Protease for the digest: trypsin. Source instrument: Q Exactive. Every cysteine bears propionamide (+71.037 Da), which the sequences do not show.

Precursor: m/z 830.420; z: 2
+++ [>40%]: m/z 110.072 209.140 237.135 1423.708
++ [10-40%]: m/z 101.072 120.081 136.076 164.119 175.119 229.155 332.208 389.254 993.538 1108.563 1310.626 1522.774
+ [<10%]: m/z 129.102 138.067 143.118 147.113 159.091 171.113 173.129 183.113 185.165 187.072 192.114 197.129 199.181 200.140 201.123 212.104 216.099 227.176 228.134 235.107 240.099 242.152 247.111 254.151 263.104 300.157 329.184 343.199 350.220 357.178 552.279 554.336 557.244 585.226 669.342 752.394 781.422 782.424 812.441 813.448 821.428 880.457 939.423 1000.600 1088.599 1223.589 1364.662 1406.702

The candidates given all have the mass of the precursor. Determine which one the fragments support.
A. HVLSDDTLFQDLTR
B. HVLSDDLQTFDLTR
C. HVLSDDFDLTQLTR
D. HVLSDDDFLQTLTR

B, namely HVLSDDLQTFDLTR.

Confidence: 0.99
Peak labels: imm. Q (101.072), imm. H (110.072), imm. F (120.081), int LS-28 (173.129), y(1) (175.119), int LS-18 (183.113), int LS (201.123), a(2) (209.140), int FD-28 (235.107), b(2) (237.135), int LQ (242.152), int FD (263.104), b(3)-18 (332.208), int LQT (343.199), b(3) (350.220), int DLQ (357.178), y(3) (389.254), b(5) (552.279), y(6) (752.394), y(7) (880.457), y(8) (993.538), y(9) (1108.563), y(10) (1223.589), y(11) (1310.626), y(12) (1423.708), y(13) (1522.774)